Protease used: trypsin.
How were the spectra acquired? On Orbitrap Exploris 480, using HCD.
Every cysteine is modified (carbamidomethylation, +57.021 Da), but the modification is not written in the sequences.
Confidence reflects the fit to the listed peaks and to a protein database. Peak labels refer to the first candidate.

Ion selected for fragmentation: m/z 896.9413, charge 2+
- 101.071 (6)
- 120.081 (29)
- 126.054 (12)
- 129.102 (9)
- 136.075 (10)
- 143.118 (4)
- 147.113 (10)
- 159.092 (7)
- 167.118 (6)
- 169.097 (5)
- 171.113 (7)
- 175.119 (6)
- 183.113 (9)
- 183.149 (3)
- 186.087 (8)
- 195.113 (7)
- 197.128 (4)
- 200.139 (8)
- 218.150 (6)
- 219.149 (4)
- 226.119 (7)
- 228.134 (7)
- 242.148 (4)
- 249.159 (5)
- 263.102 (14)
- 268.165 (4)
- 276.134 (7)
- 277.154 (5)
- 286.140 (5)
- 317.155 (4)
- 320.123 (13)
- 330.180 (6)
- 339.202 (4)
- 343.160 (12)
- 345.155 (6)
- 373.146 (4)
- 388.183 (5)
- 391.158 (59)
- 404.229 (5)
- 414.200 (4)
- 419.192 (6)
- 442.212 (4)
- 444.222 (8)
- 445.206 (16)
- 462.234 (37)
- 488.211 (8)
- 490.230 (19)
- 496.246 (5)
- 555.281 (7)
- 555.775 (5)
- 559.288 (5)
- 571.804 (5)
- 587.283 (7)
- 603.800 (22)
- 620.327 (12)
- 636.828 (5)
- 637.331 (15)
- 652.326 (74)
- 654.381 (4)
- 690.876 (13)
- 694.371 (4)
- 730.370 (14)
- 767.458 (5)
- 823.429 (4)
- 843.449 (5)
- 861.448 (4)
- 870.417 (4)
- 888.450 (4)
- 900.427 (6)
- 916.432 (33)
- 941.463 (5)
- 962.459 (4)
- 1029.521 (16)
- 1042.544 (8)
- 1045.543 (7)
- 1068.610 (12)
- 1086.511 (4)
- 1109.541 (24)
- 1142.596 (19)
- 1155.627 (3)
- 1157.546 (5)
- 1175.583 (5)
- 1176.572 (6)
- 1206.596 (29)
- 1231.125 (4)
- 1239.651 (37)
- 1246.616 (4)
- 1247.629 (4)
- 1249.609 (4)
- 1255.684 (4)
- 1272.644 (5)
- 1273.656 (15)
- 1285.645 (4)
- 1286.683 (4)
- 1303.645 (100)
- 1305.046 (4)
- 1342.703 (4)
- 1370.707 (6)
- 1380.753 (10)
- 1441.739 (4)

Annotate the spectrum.
y1 +K = 147.11 | y2 +A = 218.15 | y3 +W = 404.23 | y7 = 870.42 | y8 +A = 941.46 | y10 +PA = 1109.54 | y10^2 = 555.28 | y11 +P = 1206.60 | y11^2 = 603.80 | y12 +P = 1303.65 | y12^2 = 652.33 | b3 +AGF = 276.13 | b4 +D = 391.16 | b5 +V = 490.23 | b6 +P = 587.28 | y1-18 = 129.10 | y2-18 = 200.14 | y10-64 = 1045.54 | y11-64 = 1142.60 | y11-64^2 = 571.80 | y12-64 = 1239.65 | y12-18 = 1285.65 | y12-64^2 = 620.33 | b4-18 = 373.15 | a2 = 101.07 | a5 = 462.23 | a6 = 559.29 | PP-28 internal = 167.12 | PA internal = 169.10 | PP internal = 195.11 | VP internal = 197.13 | FD internal = 263.10 | GFD internal = 320.12 | GFDV internal = 419.19 | immonium F = 120.08 | immonium W = 159.09

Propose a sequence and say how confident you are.
AGFDVPPPAATM[Oxidation]FAWAK
Estimated probability: 99%